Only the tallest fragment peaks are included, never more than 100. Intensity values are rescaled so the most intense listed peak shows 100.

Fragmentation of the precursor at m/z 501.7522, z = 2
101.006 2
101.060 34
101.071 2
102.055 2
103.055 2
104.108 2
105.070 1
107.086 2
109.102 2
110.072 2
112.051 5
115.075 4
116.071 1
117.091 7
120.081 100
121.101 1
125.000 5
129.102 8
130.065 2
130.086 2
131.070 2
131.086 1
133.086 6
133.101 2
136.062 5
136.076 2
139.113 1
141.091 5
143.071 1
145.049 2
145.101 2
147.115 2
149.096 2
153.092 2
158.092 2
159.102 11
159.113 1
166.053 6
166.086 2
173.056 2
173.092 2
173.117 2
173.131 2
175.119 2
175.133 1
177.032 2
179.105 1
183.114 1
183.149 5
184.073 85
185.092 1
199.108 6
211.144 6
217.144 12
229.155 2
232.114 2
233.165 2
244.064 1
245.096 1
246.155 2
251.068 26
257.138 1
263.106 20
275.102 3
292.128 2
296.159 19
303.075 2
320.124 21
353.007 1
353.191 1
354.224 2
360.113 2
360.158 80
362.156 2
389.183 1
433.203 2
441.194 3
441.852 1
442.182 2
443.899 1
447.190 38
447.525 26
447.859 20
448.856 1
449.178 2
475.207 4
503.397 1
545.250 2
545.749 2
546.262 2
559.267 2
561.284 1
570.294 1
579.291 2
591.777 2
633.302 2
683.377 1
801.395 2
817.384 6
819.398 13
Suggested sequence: DGFLPLPPM(+15.99) (confidence 99%)
Modified residues: oxidation on M9
Chemical formula: C47H71N9O13S
Calculated monoisotopic mass: 1001.4892 Da
Precursor error: +0.6 ppm
Matched intensity: 37%
Backbone bonds with an ion: 6 of 8
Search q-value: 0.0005
Protein match: Histone H2A (D9Q98_005765, A0A9D4TMV8)
Position in protein: 198-206
Species: Chlorella vulgaris
Residues whose order the peaks leave open: D1-G2, P5-L6
Fragment annotation:
- y(1)-CH4SO, 102.06
- imm. F, 120.08
- y(1), 166.05
- b(2), 173.06
- y(2)-CH4SO, 199.11
- y(2)-H2O, 245.10
- y(2), 263.11
- a(3), 292.13
- y(3)-CH4SO, 296.16
- b(3), 320.12
- y(3), 360.16
- b(4), 433.20
- y(5), 570.29
- y(6), 683.38

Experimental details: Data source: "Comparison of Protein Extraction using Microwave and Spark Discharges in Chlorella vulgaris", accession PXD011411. Material from Chlorella vulgaris was analysed. The study compares protein extraction from the green alga Chlorella vulgaris by classical microwave treatment and by a self-developed spark discharge (plasma), and looks at protein modifications to judge which method is gentler. Proteins were recovered from the supernatant and the pellet, processed either directly after treatment or after 2 h incubation on ice. The sample: material: whole cells; treatment: spark discharge; extract: pellet; time: directly processed. Digested with trypsin. Instrument: Q Exactive; fragmentation: HCD.